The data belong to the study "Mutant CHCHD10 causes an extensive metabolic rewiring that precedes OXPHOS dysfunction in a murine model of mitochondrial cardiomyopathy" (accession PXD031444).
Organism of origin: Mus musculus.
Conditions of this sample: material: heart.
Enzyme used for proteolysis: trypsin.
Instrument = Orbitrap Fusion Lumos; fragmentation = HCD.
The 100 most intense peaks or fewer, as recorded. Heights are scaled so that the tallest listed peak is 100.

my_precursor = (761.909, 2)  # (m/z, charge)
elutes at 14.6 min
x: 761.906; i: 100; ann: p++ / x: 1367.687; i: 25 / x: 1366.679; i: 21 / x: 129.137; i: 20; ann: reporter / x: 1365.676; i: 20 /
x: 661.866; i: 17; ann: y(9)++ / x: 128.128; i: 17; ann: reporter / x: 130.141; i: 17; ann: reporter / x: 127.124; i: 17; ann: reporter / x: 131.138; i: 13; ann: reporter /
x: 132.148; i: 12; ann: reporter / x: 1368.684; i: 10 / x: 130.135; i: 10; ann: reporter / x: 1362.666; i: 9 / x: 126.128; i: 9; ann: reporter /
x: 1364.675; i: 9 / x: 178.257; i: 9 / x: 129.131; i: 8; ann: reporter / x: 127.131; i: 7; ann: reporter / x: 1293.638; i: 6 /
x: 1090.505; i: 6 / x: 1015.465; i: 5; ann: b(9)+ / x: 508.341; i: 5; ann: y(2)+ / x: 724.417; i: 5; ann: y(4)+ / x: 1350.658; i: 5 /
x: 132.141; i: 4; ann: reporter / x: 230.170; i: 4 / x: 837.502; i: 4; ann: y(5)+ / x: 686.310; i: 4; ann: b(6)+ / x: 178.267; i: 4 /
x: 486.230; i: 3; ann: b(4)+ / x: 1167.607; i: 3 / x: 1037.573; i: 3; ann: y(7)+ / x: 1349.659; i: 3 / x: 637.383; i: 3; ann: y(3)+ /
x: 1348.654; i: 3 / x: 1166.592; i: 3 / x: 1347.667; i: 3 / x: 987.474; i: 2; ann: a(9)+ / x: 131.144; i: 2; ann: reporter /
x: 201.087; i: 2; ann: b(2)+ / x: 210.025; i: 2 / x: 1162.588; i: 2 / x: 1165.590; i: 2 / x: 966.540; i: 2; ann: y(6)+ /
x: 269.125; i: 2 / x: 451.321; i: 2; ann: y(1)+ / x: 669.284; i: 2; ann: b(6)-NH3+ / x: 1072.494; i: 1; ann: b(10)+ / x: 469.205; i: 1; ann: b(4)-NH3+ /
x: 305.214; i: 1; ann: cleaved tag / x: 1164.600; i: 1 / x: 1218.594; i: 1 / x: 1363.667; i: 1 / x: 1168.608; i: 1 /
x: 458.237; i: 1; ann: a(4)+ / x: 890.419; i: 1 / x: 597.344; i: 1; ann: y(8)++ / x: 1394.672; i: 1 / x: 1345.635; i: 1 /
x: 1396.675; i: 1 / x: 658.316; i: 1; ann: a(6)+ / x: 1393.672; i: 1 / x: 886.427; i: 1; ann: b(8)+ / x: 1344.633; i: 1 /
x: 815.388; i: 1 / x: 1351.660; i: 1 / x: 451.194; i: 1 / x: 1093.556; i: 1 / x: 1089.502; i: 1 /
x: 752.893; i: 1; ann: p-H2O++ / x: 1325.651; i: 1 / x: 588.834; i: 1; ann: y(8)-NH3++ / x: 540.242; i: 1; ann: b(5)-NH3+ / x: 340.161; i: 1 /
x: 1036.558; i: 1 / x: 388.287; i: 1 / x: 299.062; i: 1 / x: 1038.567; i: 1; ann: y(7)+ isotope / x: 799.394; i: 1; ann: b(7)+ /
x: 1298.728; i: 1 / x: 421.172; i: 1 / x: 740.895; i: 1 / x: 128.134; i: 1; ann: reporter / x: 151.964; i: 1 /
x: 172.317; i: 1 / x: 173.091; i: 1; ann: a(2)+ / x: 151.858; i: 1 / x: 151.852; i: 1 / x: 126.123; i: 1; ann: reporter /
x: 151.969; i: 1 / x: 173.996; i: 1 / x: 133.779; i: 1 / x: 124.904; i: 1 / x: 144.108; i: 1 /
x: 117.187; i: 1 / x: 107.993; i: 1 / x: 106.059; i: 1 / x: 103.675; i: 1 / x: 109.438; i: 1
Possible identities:
1. AEERAELSEGK[+304.2071] [confident, 99%]
Modified residues: a TMTpro tag on K11
Matched intensity: 64%
Bond coverage: 9 of 10
Taxon: Mus musculus
Order not fixed by the main ion series: A1-E2